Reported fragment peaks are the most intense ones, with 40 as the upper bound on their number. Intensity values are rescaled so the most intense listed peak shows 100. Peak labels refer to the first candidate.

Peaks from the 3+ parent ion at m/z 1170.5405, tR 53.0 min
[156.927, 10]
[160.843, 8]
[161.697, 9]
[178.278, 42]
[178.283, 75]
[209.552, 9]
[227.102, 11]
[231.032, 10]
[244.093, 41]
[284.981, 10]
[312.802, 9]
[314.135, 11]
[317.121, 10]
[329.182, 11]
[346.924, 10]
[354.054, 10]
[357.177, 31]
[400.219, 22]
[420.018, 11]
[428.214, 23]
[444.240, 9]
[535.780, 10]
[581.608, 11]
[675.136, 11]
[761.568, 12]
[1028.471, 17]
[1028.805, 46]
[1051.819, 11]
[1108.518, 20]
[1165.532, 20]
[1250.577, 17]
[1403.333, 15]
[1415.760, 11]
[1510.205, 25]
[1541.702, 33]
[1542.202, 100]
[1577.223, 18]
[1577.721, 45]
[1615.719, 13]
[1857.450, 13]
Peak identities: 1541.702 y26++, 1577.223 y27++, 1108.518 y29+++, 244.093 b3, 357.177 b4, 428.214 b5, 329.182 a4, 400.219 a5, 1542.202 y26++ 13C, 1577.721 y27++ 13C
Peptide: DAGIAPEEIDYINAHGTSTYYNDKYETM[Oxidation]AIK
Certainty: possible, 60%
Runners-up: none
Observed mass: 3508.600 Da

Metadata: The sample was prepared from Bacillus subtilis subsp. subtilis str. 168. Sample conditions: strain: 168; material: cells, soluble proteome; treatment: in-cell crosslinking with DSSO; extract: crosslinked peptides enriched by cation exchange and size exclusion chromatography. The digest was prepared with trypsin. Instrument: Orbitrap Fusion Lumos.